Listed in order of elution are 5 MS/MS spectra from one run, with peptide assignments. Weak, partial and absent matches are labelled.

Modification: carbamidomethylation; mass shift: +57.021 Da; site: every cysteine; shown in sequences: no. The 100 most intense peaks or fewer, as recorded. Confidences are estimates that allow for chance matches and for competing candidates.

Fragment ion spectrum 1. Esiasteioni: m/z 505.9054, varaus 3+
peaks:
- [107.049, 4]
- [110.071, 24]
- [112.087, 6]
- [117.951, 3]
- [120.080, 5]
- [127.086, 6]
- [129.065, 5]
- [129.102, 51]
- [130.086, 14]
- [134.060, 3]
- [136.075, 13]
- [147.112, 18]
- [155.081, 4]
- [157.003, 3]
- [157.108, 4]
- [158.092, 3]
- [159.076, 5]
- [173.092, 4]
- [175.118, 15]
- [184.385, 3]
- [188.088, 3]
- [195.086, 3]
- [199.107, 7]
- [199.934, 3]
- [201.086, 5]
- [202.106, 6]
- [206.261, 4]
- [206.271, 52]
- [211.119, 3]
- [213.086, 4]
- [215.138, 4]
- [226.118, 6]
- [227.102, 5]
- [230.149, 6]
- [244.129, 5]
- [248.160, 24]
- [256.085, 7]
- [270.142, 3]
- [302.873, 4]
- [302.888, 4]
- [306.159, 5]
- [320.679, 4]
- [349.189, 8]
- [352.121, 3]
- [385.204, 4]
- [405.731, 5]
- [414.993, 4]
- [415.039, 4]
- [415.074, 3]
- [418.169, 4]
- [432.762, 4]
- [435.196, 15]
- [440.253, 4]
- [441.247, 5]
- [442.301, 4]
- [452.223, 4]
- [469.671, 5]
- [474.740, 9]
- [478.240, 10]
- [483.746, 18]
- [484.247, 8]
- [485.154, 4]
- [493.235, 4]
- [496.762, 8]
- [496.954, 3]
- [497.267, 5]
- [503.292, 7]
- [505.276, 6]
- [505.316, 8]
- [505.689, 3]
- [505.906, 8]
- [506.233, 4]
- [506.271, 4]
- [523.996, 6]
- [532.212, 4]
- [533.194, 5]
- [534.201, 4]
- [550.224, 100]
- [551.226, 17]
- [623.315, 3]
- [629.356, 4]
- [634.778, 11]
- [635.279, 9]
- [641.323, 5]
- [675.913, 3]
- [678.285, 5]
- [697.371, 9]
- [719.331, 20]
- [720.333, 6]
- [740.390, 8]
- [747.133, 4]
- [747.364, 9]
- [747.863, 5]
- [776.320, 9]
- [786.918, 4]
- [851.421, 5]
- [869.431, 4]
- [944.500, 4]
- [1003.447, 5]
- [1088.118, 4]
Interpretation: RYDDPEVQKDTK + a sodium ion in place of a proton (+21.982 Da) (site open)
Conf.: high, 90%
Peaks accounted for: R-NH3 immonium = 112.09, y1-H2O = 129.10, y1-NH3 = 130.09, Y immonium = 136.08, y1 = 147.11, y2-H2O = 230.15, y2 = 248.16, b3-NH3 = 418.17, b3 = 435.20, y8-H2O 2+ = 474.74, y8 2+ = 483.75, y8 2+ 13C = 484.25, internal VQKD(na) = 493.24, precursor 3+ = 505.91, b4-H2O = 532.21, b4-NH3 = 533.19, b4 = 550.22, b4 13C = 551.23, y5-H2O = 623.32, b10 2+ = 634.78, b10 2+ 13C = 635.28, y5 = 641.32, internal PEVQKD(na) = 719.33, internal PEVQKD(na) 13C = 720.33, y6 = 740.39, b6 = 776.32, y7-H2O = 851.42, y7 = 869.43, b8 = 1003.45

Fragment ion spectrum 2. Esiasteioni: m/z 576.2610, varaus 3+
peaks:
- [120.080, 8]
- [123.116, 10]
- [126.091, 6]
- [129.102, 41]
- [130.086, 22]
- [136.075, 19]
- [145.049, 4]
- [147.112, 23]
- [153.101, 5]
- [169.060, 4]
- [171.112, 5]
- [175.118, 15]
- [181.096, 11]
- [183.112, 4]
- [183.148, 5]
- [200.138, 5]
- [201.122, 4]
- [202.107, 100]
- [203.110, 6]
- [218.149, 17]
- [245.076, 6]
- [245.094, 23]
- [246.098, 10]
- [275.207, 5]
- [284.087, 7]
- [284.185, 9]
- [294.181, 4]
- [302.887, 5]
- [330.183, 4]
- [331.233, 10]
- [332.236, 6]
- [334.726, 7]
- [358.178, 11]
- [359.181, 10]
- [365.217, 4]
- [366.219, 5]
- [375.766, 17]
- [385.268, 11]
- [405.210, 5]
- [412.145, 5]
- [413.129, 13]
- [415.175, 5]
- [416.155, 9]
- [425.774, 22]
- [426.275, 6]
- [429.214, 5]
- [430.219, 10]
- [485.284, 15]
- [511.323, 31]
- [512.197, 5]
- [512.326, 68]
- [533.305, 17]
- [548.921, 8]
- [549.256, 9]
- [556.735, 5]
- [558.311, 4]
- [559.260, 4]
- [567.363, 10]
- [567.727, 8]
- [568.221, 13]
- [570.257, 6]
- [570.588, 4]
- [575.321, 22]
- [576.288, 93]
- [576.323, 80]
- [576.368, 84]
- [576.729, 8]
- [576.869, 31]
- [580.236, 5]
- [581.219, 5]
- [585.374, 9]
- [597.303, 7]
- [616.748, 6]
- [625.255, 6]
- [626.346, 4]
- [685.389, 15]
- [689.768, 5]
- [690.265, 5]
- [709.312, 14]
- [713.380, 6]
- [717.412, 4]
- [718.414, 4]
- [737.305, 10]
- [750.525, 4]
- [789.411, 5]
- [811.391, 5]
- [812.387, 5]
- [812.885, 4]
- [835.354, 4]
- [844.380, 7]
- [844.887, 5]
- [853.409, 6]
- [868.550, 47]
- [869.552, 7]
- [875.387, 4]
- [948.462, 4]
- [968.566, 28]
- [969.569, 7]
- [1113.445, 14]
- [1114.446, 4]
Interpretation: QGDEVSVHYDPM(ox)IAK with a sodium ion in place of a proton (+21.982 Da); the site is not settled
Conf.: low, 40%
Peaks accounted for: y1-H2O = 129.10, y1-NH3 = 130.09, Y immonium = 136.08, y1 = 147.11, b2-NH3 = 169.06, y2-H2O = 200.14, y2-NH3 = 201.12, y2 = 218.15, y3 = 331.23, y5-CH4SO = 511.32, b10-H2O 2+ = 567.73, b10-NH3 2+ = 568.22, precursor-H2O 3+ = 570.26, precursor-H2O 3+ 13C = 570.59, b11-NH3 2+ = 616.75, b11 2+ = 625.26, y6-CH4SO = 626.35, b12-H2O 2+ = 689.77, b12-H2O 2+ 13C = 690.27, a7 = 709.31, b7 = 737.31, y7-CH4SO = 789.41, y7 = 853.41

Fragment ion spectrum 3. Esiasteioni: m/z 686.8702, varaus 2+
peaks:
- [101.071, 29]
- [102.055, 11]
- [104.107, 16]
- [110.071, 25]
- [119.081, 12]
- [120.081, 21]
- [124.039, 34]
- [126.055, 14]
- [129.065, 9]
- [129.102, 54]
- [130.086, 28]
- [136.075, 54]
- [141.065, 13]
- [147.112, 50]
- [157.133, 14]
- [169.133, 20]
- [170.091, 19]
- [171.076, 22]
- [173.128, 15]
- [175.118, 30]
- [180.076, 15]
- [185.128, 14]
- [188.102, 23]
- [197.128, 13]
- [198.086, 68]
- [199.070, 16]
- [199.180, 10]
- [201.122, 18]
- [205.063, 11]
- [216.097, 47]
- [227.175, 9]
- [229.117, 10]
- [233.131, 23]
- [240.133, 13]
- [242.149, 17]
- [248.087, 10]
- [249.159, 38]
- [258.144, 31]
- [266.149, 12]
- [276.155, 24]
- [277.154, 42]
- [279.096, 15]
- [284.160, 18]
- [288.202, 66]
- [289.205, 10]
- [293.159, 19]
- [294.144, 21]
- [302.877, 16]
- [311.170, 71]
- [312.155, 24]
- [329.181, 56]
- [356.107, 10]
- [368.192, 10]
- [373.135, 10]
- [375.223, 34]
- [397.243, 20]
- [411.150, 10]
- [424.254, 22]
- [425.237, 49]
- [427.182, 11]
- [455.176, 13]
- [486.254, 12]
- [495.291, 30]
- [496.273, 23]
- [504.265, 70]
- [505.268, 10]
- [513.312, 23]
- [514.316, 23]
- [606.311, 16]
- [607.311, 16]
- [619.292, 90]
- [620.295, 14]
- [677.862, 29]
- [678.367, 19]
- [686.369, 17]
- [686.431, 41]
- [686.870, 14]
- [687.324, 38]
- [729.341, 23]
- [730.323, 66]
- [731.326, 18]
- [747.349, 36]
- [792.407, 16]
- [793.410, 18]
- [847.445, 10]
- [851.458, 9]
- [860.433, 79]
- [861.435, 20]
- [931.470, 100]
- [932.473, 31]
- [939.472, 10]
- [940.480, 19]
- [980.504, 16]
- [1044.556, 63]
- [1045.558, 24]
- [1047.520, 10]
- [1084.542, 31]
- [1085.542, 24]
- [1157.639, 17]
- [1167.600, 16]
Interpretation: QSILAIQN(deam)EVEK
Conf.: very high, 99%
Chemical formula: C59H101N15O22 | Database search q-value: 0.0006 | Order not shown by the fragments: Q1-S2
Peaks accounted for: a1 = 101.07, E immonium = 102.06, y1-H2O = 129.10, y1-NH3 = 130.09, y1 = 147.11, internal LA-CO = 157.13, internal SI-CO = 173.13, internal LA = 185.13, a2 = 188.10, b2-H2O = 198.09, b2-NH3 = 199.07, internal IL-CO = 199.18, internal SI = 201.12, b2 = 216.10, internal IL = 227.18, internal EV = 229.12, internal IQ = 242.15, y2-H2O = 258.14, y2 = 276.16, b3-H2O = 311.17, b3-NH3 = 312.16, b3 = 329.18, internal QN(deam)E = 373.14, y3 = 375.22, b4-H2O = 424.25, b4-NH3 = 425.24, y4-H2O = 486.25, b5-H2O = 495.29, b5-NH3 = 496.27, y4 = 504.27, y4 13C = 505.27, y5 = 619.29, y5 13C = 620.30, precursor-H2O 2+ = 677.86, precursor-H2O 2+ 13C = 678.37, precursor 2+ = 686.87, y6-H2O = 729.34, y6-NH3 = 730.32, y6-NH3 13C = 731.33, y6 = 747.35, b8-H2O = 851.46, y7 = 860.43, y7 13C = 861.44, y8 = 931.47, y8 13C = 932.47, b9-H2O = 980.50, y9 = 1044.56, y9 13C = 1045.56, y10 = 1157.64

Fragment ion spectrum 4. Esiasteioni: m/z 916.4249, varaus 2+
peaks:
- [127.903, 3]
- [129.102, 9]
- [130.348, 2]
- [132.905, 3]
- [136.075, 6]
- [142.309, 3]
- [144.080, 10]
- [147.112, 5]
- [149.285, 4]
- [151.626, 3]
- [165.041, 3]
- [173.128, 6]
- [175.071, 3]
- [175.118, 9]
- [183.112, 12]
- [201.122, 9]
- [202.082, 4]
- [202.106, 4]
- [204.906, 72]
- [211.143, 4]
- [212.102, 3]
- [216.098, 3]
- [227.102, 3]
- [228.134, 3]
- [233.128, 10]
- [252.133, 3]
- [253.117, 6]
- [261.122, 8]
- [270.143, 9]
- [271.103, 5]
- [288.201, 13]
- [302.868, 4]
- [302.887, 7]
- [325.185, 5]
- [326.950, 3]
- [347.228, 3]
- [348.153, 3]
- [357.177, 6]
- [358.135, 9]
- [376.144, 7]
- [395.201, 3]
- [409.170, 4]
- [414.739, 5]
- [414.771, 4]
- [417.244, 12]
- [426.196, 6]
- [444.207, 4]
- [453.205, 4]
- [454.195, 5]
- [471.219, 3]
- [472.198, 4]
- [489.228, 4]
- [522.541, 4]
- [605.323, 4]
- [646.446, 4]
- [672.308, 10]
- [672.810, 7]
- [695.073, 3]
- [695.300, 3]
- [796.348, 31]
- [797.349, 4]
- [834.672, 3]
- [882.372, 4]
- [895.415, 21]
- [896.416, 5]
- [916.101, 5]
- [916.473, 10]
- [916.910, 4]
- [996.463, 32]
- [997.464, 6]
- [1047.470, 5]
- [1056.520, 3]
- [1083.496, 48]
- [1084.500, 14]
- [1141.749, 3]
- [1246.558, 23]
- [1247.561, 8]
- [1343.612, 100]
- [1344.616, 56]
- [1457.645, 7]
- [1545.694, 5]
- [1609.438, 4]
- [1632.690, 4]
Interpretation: ISSSNPYSTVTM(diox)DELR
Conf.: high, 90%
Chemical formula: C75H122N20O31S | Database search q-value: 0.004 | Order not shown by the fragments: I1-S2, M12-D13
Peaks accounted for: Y immonium = 136.08, a2 = 173.13, internal SS = 175.07, y1 = 175.12, b2-H2O = 183.11, b2 = 201.12, internal SN = 202.08, internal NP = 212.10, internal PY-CO = 233.13, internal PY = 261.12, b3-H2O = 270.14, y2 = 288.20, internal PYS = 348.15, b4-H2O = 357.18, internal SSSN = 376.14, y3 = 417.24, b5-H2O = 471.22, b5-NH3 = 472.20, b5 = 489.23, y11 2+ = 672.31, y11 2+ 13C = 672.81, y5 = 695.30, y6 = 796.35, y6 13C = 797.35, y7 = 895.42, y7 13C = 896.42, y8 = 996.46, y8 13C = 997.46, y9 = 1083.50, y9 13C = 1084.50, y10 = 1246.56, y10 13C = 1247.56, y11 = 1343.61, y11 13C = 1344.62, y12 = 1457.65

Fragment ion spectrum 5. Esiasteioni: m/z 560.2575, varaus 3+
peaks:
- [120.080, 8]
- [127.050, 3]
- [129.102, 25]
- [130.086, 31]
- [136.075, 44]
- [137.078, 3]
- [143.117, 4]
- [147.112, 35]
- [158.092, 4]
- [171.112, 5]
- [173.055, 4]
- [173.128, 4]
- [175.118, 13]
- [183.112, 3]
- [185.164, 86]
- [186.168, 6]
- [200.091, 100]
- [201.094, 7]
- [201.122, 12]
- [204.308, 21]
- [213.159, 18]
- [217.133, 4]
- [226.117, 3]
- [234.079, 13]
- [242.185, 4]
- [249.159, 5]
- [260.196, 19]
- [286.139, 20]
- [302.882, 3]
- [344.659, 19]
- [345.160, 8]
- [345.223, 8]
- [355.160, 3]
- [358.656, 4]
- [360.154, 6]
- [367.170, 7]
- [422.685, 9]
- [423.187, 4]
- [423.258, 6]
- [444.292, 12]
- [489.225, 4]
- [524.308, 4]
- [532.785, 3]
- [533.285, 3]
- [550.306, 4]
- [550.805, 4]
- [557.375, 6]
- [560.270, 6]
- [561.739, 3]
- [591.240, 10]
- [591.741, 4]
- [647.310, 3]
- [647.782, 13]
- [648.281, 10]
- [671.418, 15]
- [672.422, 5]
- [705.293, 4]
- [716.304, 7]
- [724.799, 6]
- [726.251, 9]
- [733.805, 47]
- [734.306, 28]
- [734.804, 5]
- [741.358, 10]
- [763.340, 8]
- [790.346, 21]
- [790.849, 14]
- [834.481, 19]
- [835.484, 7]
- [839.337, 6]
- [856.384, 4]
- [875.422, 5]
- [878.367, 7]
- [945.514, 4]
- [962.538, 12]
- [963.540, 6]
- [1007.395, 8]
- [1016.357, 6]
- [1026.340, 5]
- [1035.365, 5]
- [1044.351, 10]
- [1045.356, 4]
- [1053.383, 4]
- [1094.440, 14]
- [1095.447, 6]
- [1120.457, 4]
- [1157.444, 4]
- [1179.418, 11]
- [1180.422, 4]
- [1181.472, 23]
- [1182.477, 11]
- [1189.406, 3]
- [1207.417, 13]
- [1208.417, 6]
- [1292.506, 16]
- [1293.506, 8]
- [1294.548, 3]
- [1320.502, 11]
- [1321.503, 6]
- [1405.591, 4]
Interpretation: VLGDLSSEDGCTYLK with a sodium ion in place of a proton (+21.982 Da) (unlocalised)
Conf.: high, 90%
Peaks accounted for: y1-H2O = 129.10, y1-NH3 = 130.09, Y immonium = 136.08, Y immonium 13C = 137.08, internal LG-CO = 143.12, y1 = 147.11, internal LG = 171.11, internal GD = 173.06, internal LS-CO = 173.13, internal LS-H2O = 183.11, a2 = 185.16, a2 13C = 186.17, internal LS = 201.12, b2 = 213.16, a3 = 242.19, y2 = 260.20, internal LGD = 286.14, y3 = 423.26, y4 = 524.31, y10 2+ = 591.24, y10 2+ 13C = 591.74, y11 2+ = 647.78, y11 2+ 13C = 648.28, y12 2+ = 705.29, y13-H2O 2+ = 724.80, y13 2+ = 733.81, y13 2+ 13C = 734.31, y13 2+ 13C2 = 734.80, y6 = 741.36, y14 2+ = 790.35, y14 2+ 13C = 790.85, y7 = 878.37, y9 = 1094.44, y9 13C = 1095.45, y10 = 1181.47, y10 13C = 1182.48, y11 = 1294.55

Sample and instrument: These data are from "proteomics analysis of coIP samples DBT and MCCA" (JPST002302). Sample species: Mus musculus. Recorded for this sample: genotype: wild type; treatment: anti-MCCA antibody pull-down. Proteolysis: trypsin. Mass spectrometer Q Exactive, fragmentation HCD.